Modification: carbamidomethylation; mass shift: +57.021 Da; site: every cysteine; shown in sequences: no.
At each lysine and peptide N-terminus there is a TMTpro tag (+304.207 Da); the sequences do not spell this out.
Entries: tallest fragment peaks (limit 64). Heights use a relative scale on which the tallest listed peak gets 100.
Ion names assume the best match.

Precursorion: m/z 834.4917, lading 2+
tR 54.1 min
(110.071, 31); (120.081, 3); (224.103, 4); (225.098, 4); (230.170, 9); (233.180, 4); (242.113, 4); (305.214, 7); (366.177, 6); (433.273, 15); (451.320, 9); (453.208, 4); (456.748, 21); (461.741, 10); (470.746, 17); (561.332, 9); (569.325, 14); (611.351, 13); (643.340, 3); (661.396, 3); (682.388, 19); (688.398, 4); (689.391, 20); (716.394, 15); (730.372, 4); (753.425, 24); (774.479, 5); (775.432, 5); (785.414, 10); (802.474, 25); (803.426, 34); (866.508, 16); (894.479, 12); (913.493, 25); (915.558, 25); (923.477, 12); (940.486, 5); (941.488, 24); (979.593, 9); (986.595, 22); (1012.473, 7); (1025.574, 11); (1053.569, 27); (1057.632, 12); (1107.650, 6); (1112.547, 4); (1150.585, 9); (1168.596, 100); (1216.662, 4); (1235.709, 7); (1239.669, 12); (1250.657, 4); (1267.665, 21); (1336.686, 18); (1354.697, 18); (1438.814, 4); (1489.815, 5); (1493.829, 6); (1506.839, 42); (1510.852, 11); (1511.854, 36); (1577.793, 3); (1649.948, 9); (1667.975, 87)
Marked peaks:
m/z 451.32: y1 +K
m/z 611.35: y2 +C
m/z 682.39: y3 +A
m/z 753.43: y4 +A
m/z 866.51: y5 +L
m/z 979.59: y6 +L
m/z 1107.65: y7 +Q
m/z 1235.71: y8 +Q
m/z 433.27: b1 +Q
m/z 561.33: b2 +Q
m/z 689.39: b3 +Q
m/z 802.47: b4 +L
m/z 915.56: b5 +L
m/z 986.60: b6 +A
m/z 1057.63: b7 +A
m/z 661.40: a3
m/z 774.48: a4
m/z 1667.98: p
m/z 305.21: cleaved tag
Putative peptide: QQQLLAACK (confidence 99%)
Modified residues: only the fixed ones; Cleavages seen: 8 of 8; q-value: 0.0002; Order not shown by the fragments: none

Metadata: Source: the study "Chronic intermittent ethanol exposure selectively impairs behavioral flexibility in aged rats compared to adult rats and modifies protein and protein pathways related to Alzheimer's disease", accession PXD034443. Sampled organism(s): Rattus norvegicus. Recorded for this sample: material: hippocampus; time: young adult (8 weeks old at start); tmt mix: ethanol gavage and water gavage rats; fraction: 10. Proteolysis: trypsin. MS/MS acquired on Q Exactive HF.